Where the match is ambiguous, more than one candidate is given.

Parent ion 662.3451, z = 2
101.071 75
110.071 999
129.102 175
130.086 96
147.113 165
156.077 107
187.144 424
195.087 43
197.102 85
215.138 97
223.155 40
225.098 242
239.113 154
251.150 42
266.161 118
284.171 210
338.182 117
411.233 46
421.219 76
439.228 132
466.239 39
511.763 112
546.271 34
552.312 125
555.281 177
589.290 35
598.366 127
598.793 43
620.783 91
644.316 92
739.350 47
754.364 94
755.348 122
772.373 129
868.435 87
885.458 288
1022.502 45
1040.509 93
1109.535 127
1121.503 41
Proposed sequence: TLSHLQTMQHK
Conf.: very strong, 99%
Precursor error: -0.6 ppm; Explained intensity: 87%; Observed mass: 1322.676 Da
Interpreted peaks: 147.11 is y1, 284.17 is y2, 644.32 is y5, 772.37 is y6, 885.46 is y7, 511.76 is y8++, 1109.54 is y9, 555.28 is y9++, 215.14 is b2, 439.23 is b4, 552.31 is b5, 1040.51 is b9, 589.29 is b10++, 129.10 is y1-H2O, 130.09 is y1-NH3, 266.16 is y2-H2O, 754.36 is y6-H2O, 755.35 is y6-NH3, 868.44 is y7-NH3, 546.27 is y9-H2O++, 421.22 is b4-H2O, 187.14 is a2, 411.23 is a4, 197.10 is int SH-CO, 223.16 is int HL-CO, 225.10 is int SH, 251.15 is int HL, 338.18 is int LSH, 466.24 is int SHLQ, 101.07 is Imm-Q, 110.07 is Imm-H

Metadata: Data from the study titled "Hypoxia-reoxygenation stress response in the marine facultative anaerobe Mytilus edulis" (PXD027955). The sample is from Mytilus edulis. Experimental condition: material: digestive gland mitochondria; extract: phosphoprotein enrichment; treatment: normoxic control. Protein cleavage by trypsin. Data acquired on Q Exactive.